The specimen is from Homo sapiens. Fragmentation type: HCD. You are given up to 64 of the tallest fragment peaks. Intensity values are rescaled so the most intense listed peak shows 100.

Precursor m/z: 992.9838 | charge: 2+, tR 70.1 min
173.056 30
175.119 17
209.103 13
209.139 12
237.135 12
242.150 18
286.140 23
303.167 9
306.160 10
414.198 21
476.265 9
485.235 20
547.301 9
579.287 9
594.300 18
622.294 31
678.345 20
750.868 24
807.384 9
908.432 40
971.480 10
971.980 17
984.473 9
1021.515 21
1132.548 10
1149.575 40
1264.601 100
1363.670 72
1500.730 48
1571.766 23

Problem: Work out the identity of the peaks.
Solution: 175.119 y1 | 306.160 y2 | 476.265 y4 | 547.301 y5 | 678.345 y6 | 807.384 y7 | 908.432 y8 | 1021.515 y9 | 1149.575 y10 | 1264.601 y11 | 1363.670 y12 | 1500.730 y13 | 750.868 y13++ | 1571.766 y14 | 173.056 b1 | 286.140 b2 | 414.198 b3 | 485.235 b4 | 622.294 b5 | 1132.548 y10-NH3 | 594.300 a5 | 984.473 precursor-NH3++ | 209.103 int. AH | 209.139 int. HV-CO | 237.135 int. HV | 242.150 int. LQ

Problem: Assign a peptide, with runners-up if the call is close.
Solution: [Carbamyl]-ELQAHVDQITEMAAVMR (prob. 0.99)